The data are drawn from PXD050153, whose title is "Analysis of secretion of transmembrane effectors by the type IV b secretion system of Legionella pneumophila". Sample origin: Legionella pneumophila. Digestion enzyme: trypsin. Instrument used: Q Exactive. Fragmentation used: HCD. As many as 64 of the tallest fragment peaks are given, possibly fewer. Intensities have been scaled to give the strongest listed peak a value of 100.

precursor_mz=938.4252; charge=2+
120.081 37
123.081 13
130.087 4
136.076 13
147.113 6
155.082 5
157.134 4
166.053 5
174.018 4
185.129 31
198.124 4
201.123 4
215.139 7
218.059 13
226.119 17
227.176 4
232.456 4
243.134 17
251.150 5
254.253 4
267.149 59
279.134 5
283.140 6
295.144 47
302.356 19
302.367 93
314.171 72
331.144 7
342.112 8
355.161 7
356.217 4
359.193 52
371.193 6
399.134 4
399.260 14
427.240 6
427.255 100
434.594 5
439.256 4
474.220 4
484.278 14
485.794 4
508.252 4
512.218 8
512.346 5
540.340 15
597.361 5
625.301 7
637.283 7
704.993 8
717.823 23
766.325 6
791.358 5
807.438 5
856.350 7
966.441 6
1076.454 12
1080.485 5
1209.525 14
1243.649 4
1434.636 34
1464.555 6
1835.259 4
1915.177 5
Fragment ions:
* 267.149 = a2
* 359.193 = y3
* 295.144 = b2
* 120.081 = F immonium
* 1434.636 = y12
* 717.823 = y12 2+
* 1209.525 = y10
* 136.076 = Y immonium
* 355.161 = internal PQE
* 637.283 = y5
* 147.113 = y1
* 966.441 = y8
* 766.325 = y6
* 1080.485 = y9
* 791.358 = y13 2+
* 474.220 = y4
* 130.087 = y1-NH3
ID: FFFPQENSIEYDPDK
Probability: 99%
PTMs: none | Theoretical neutral mass: 1874.8363 Da | Precursor error: -0.2 ppm | Bonds covered: 10 of 14 | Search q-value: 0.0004 | Measured neutral mass: 1874.836 Da | Peptide ends: one end was not made by the enzyme | Residues whose order the peaks leave open: P4-Q5, S8-I9, P13-D14